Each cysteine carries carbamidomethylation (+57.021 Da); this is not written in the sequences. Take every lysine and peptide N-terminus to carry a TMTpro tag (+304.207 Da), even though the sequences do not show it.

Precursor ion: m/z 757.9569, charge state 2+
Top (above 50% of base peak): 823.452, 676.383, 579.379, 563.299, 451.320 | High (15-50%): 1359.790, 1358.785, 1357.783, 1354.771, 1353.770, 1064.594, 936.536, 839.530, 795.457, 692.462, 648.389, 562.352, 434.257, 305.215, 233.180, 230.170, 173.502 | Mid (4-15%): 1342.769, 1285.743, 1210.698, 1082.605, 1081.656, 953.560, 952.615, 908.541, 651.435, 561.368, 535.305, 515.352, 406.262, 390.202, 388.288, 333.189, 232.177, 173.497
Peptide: EELFIQK (0.99)
Elemental formula: C58[13C]14H117N11[15N]4O19
Theoretical neutral mass: 1513.9001 Da
Share of listed intensity explained: 71%
Cleavages seen: 6 of 6
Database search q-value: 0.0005
Neutral mass: 1513.899 Da
Residues the ladder does not order: none
Labelled peaks:
305.215	intact tag
390.202	int(ELF)
406.262	a1
434.257	b1
451.320	y1
535.305	a2
561.368	y2-H2O
562.352	y2-NH3
563.299	b2
579.379	y2
648.389	a3
676.383	b3
692.462	y3
795.457	a4
823.452	b4
839.530	y4
908.541	a5
936.536	b5
952.615	y5
1064.594	b6
1081.656	y6

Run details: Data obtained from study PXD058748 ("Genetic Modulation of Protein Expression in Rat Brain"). The sample is from Rattus norvegicus. Conditions of this sample: material: whole brain. Peptides were produced with trypsin as the protease. Fragment spectra were generated by HCD and measured on Orbitrap Fusion.